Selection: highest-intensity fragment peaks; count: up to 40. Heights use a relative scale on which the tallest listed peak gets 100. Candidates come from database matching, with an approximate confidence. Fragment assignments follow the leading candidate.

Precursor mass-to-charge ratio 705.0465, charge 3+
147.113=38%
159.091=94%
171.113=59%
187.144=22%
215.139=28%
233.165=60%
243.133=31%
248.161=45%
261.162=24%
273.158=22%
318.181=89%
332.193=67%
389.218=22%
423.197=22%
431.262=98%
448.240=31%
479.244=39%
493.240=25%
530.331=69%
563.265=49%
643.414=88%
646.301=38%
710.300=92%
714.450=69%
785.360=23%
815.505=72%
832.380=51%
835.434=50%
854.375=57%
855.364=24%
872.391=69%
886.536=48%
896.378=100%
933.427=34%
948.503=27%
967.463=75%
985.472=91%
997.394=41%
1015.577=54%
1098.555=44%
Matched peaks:
147.113,y1
215.139,IE-CO internal
243.133,IE internal
332.193,y3
423.197,b4
431.262,y4
493.240,b9²⁺
530.331,y5
643.414,y6
714.450,y7
785.360,b7
815.505,y8
854.375,b8-H2O
855.364,b8-NH3
872.391,b8
886.536,y9
948.503,b18²⁺
967.463,b9-H2O
985.472,b9
1015.577,y10
1098.555,b10
Best match: ADVHTFNSLIEATALVVNAK (confident, 99%)
Modifications: none
Chemical formula: C94H153N25O30
Error: -1.8 ppm
Matched intensity: 54%
Neutral mass: 2112.118 Da
Probable co-eluting peptide: AVFIQTLDDLTWM(ox)DAETK/3 at m/z 705.01, with b2 171.113, y2 248.161, b3 318.181, y4 448.240, y5 563.265, y6 710.300, y7 896.378

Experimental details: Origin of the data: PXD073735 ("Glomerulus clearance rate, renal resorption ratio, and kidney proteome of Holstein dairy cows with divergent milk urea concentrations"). The origin of the sample is Bos taurus. Recorded for this sample: strain: German Holstein; material: kidney cortex and medulla; medium: total mixed ration, 15% crude protein. Proteins were proteolysed with trypsin. For these measurements the instrument was Q Exactive HF.